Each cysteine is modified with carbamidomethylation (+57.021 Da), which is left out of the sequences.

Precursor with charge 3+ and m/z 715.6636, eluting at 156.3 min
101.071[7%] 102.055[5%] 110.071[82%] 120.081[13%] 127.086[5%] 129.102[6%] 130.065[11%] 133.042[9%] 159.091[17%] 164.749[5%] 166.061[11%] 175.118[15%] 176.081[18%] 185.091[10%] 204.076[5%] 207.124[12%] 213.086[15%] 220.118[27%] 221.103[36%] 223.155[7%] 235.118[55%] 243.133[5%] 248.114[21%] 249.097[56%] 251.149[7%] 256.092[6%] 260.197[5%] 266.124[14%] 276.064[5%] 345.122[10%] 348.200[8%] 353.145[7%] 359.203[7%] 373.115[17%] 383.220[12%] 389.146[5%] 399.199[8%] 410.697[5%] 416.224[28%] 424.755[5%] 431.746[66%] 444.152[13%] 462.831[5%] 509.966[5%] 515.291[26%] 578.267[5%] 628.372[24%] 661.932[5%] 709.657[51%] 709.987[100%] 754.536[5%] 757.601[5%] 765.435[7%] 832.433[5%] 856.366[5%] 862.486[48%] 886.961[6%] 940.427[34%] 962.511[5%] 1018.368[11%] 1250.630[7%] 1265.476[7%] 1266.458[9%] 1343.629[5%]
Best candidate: QHPDCAWCLDPHLVGPSR
Confidence in the match: firm
Not ruled out: none close
Modified residues: only the fixed ones
Chemical formula: C92H137N29O27S2
Theoretical neutral mass: 2143.9680 Da
Intensity explained: 77%
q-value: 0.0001
From protein: EGF-like domain containing protein (Bm1972, A0A4E9EYU9)
Location: 42-59
Species: Brugia malayi
Neutral mass: 2143.969 Da
Residues the ladder does not order: Q1-H2, P3-W7, C8-D10, P16-S17
Matched peaks: a1 = 101.071, imm H = 110.071, imm C(cam) = 133.042, imm W = 159.091, y1 = 175.118, PS internal = 185.091, HP-CO internal = 207.124, PD internal = 213.086, HL-CO internal = 223.155, HP internal = 235.118, b2-H2O = 248.114, b2-NH3 = 249.097, HL internal = 251.149, b2 = 266.124, DC internal = 276.064, PHL internal = 348.200, y3 = 359.203, PDC internal = 373.115, y7²⁺ = 383.220, CLD internal = 389.146, y4-NH3 = 399.199, y4 = 416.224, y8²⁺ = 431.746, PDCA internal = 444.152, y5 = 515.291, y6 = 628.372, precursor-H2O³⁺ = 709.657, precursor-NH3³⁺ = 709.987, y7 = 765.435, b14-H2O²⁺ = 856.366, y8 = 862.486, y16²⁺ = 940.427, y11 = 1250.630, b10-H2O = 1265.476, b10-NH3 = 1266.458

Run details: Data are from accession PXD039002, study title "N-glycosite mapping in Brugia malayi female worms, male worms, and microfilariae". Species: Brugia malayi. Conditions of this sample: material: whole worms; time: adult male; treatment: PNGase F deglycosylation in 18O water; extract: total tryptic peptides (no enrichment). Cleaved with trypsin. MS used: Q Exactive.